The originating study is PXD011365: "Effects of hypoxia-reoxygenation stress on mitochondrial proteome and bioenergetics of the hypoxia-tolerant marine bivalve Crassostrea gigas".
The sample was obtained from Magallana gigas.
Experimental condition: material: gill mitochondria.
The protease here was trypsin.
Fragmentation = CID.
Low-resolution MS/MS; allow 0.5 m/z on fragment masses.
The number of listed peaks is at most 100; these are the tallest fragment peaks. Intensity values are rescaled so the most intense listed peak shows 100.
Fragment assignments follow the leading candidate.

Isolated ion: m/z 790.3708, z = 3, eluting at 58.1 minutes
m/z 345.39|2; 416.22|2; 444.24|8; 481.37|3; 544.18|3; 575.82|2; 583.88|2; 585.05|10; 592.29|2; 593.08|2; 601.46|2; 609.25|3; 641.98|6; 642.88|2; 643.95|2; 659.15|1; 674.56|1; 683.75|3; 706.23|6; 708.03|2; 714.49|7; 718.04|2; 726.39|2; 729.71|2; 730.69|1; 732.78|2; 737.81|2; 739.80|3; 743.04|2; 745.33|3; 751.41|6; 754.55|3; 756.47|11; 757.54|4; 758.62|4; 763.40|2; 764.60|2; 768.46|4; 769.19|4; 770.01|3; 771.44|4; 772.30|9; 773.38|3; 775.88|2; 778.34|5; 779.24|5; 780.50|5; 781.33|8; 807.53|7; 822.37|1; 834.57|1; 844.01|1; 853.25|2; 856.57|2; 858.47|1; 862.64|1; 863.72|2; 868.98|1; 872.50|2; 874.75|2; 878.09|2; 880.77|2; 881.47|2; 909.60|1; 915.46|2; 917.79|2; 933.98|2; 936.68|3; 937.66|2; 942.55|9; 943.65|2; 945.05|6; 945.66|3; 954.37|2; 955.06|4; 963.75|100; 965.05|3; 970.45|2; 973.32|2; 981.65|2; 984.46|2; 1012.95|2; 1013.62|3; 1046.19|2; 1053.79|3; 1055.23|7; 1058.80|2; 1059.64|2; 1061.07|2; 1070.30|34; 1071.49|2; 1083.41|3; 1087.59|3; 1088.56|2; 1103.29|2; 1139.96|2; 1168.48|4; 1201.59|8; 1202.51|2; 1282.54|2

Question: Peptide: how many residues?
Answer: It contains 20 residues.

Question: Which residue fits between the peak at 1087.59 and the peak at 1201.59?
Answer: A gap of 114.00 fits asparagine (N), residue mass 114.04.

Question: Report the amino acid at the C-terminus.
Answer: Lysine, K.

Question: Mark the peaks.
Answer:
y5 481.37
y6 609.25
y7 756.47
y8 942.55
y10 1168.48
y10 2+ 585.05
y11 1282.54
y16 2+ 963.75
y18 2+ 1070.30
b4 444.24
b9 1087.59
b10 1201.59
b12 2+ 714.49
b13 2+ 807.53
b15 2+ 945.05
b17 2+ 1055.23
y7 isotope 757.54
y8 isotope 943.65
b9 isotope 1088.56
b10 isotope 1202.51

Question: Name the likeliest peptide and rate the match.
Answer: TENVPNRFENPEWFQGYGGK
Assignment confidence: 99%

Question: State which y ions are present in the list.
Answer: y5, y6, y7, y8, y10, y11, y16 and y18.

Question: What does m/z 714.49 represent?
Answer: That's b12 2+ at m/z 714.49, in other words the first 12 residues (TENVPNRFENPE), charge 2+.

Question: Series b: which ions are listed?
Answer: b4, b9, b10, b12, b13, b15 and b17.